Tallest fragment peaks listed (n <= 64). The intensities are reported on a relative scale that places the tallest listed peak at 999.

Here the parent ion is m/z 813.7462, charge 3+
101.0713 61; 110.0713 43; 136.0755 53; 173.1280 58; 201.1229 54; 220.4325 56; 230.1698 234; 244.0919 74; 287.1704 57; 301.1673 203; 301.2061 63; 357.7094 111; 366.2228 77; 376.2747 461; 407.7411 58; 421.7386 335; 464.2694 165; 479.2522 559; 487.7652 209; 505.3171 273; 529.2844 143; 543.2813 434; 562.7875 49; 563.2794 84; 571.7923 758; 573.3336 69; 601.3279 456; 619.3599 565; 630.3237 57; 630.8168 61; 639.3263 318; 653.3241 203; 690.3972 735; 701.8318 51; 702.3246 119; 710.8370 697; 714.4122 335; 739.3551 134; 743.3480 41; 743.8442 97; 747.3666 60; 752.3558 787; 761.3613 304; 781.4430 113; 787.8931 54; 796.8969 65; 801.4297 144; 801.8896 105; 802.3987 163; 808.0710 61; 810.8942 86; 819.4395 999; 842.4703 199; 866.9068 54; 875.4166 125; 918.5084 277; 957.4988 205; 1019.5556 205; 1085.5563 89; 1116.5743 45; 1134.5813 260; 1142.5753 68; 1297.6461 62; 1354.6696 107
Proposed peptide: [TMT6plex]-AYHLQDQGYDTVEANEK[TMT6plex] (99%)
Chemical formula: C101[13C]8H165N25[15N]2O36 | Calculated mass: 2438.2120 Da | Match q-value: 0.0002 | Protein: Riboflavin biosynthesis protein RibBA (ribBA, A0A6M4X8P4) | Position in protein: 308-324 | Species: Oceanidesulfovibrio marinus | Residues whose order the peaks leave open: none
Explained peaks: y1 +K[TMT6plex] at 376.2747; y2 +E at 505.3171; y3 +N at 619.3599; y4 +A at 690.3972; y5 +E at 819.4395; y6 +V at 918.5084; y7 +T at 1019.5556; y8 +D at 1134.5813; y9 +Y at 1297.6461; y10 +G at 1354.6696; b1 +[TMT6plex]-A at 301.2061; b2 +Y at 464.2694; b3 +H at 601.3279; b3^2 at 301.1673; b4 +L at 714.4122; b4^2 at 357.7094; b5 +Q at 842.4703; b5^2 at 421.7386; b6 +D at 957.4988; b6^2 at 479.2522; b7 +Q at 1085.5563; b7^2 at 543.2813; b8 +G at 1142.5753; b8^2 at 571.7923; b9^2 +Y at 653.3241; b10^2 +D at 710.8370; b11^2 +T at 761.3613; b12^2 +V at 810.8942; b13^2 +E at 875.4166; y5-H2O at 801.4297; y8-H2O at 1116.5743; b8-H2O^2 at 562.7875; b8-NH3^2 at 563.2794; b10-H2O^2 at 701.8318; b10-NH3^2 at 702.3246; b11-H2O^2 at 752.3558; b12-H2O^2 at 801.8896; b13-NH3^2 at 866.9068; a3 at 573.3336; parent-NH3^3 at 808.0710; int TV-CO at 173.1280; int TV at 201.1229; int QD at 244.0919; Imm-Q at 101.0713; Imm-H at 110.0713; Imm-Y at 136.0755; tag ion at 230.1698; b12-H2O^2 M+1 at 802.3987

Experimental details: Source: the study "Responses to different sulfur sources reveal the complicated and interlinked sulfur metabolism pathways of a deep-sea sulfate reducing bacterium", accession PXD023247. In terms of species, the sample is from Oceanidesulfovibrio marinus. The sample: run type: fraction series; strain: CS1; material: cells. The peptides result from digestion with trypsin. Tandem mass spectra were obtained on Q Exactive Plus by means of HCD fragmentation.